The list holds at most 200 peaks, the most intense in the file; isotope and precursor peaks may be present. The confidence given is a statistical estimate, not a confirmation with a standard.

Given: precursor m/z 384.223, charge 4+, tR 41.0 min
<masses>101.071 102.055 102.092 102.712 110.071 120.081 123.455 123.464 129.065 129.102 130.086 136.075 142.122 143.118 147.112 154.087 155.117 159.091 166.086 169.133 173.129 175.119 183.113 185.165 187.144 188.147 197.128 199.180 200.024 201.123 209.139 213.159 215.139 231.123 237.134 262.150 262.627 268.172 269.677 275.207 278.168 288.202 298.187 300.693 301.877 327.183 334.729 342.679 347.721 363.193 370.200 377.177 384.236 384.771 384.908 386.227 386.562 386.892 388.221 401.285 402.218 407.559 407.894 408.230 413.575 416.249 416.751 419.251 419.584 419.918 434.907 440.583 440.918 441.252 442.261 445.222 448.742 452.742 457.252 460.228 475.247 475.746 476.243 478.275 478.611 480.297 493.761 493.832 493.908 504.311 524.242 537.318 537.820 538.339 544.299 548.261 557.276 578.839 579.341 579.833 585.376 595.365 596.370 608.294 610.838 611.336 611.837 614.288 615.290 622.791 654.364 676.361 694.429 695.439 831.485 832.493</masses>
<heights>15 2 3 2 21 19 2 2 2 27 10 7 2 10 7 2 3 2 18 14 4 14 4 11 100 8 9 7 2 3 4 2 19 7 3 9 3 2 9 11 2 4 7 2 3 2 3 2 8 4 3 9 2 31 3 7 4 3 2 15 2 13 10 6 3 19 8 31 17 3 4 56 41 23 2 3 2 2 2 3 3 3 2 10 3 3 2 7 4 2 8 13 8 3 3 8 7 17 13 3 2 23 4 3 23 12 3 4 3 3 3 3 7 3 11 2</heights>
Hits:
#1 TLVM[+15.9949]NKHVGHLLR 0.99
Theoretical neutral mass: 1532.8610 Da
Explained intensity: 58%
Backbone bonds with an ion: 12 of 12
Observed mass: 1532.863 Da
Residues the ladder does not order: none
Annotated peaks:
175.119  y_1+
288.202  y_2+
401.285  y_3+
538.339  y_4+
269.677  y_4++
595.365  y_5+
298.187  y_5++
694.429  y_6+
347.721  y_6++
831.485  y_7+
416.249  y_7++
480.297  y_8++
537.318  y_9++
610.838  y_10++
407.559  y_10+++
440.583  y_11+++
478.275  y_12+++
215.139  b_2+
578.839  y_10-CH4SO++
197.128  b_2-H2O+
557.276  b_5-H2O+
187.144  a_2+
185.165  int LV-CO
209.139  int HV-CO
213.159  int LV
237.134  int HV
110.071  imm(H)
188.147  a_2+ M+1
407.894  y_10+++ M+1
408.230  y_10+++ M+2
416.751  y_7++ M+1
440.918  y_11+++ M+1
441.252  y_11+++ M+2
478.611  y_12+++ M+1
537.820  y_9++ M+1
579.341  y_10-CH4SO++ M+1
596.370  y_5+ M+1
611.336  y_10++ M+1
611.837  y_10++ M+2
695.439  y_6+ M+1
832.493  y_7+ M+1

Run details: Taxon: Homo sapiens. Experimental condition: clinical group: acute myeloid leukemia; method: Q Exactive LC-MS/MS. The peptides result from digestion with trypsin. Fragmentation type: HCD.